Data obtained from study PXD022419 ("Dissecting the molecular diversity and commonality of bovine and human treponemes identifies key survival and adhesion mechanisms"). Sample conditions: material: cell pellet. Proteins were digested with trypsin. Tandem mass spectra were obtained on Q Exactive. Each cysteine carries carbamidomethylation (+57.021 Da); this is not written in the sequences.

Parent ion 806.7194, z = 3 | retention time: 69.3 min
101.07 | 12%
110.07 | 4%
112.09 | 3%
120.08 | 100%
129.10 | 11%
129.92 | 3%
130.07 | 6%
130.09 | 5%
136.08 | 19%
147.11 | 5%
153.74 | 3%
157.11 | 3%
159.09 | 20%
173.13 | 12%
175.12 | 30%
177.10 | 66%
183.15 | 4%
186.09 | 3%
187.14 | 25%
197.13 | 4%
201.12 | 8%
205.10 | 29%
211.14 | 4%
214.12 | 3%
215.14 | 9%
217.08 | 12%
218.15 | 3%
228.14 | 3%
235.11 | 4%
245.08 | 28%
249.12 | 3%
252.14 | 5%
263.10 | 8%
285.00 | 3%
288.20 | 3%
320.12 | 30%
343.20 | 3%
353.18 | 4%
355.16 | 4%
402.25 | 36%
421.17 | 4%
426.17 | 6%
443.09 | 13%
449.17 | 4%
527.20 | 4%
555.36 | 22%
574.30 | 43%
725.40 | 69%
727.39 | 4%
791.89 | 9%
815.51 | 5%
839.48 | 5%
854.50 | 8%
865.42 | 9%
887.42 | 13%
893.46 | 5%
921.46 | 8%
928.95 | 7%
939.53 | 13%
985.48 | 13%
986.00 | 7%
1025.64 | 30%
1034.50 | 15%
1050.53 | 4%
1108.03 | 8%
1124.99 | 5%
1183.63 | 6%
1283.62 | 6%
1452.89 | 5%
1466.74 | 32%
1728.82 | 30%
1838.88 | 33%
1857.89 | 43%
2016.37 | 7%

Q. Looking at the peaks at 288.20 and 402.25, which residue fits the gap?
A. With a residue mass of 114.04, asparagine (N) matches the gap of 114.05.

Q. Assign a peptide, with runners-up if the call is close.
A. GFDEIQFDYIRFPTDGDNLR [near certain]

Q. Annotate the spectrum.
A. 120.08 is immonium F, 177.10 is a2, 574.30 is y5, 402.25 is y3, 1838.88 is y15-H2O, 1466.74 is y12, 175.12 is y1, 320.12 is b3, 1728.82 is y14, 205.10 is b2, 245.08 is internal-DE, 136.08 is immonium Y, 1034.50 is y9, 887.42 is y8, 985.48 is y16^2, 101.07 is immonium Q, 217.08 is internal-TD, 865.42 is b14^2, 263.10 is internal-FD, 928.95 is y15^2, 426.17 is internal-FDY, 235.11 is internal-FD-CO, 449.17 is b4, 421.17 is a4, 288.20 is y2, 157.11 is y1-H2O, 112.09 is immonium R-NH3, 228.14 is internal-NL

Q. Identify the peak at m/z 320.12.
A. m/z 320.12 is identified as b3, representing the first 3 residues (GFD), charge 1+.

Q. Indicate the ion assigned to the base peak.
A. m/z 120.08 is immonium F: the immonium ion of phenylalanine.

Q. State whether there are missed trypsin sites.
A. 1 missed: after R11.

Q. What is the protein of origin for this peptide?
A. DUF4015 domain-containing protein (TPHV1_190061, A0A0B7GS70, Treponema phagedenis), residues 509 to 528 (shared; other genes: 1).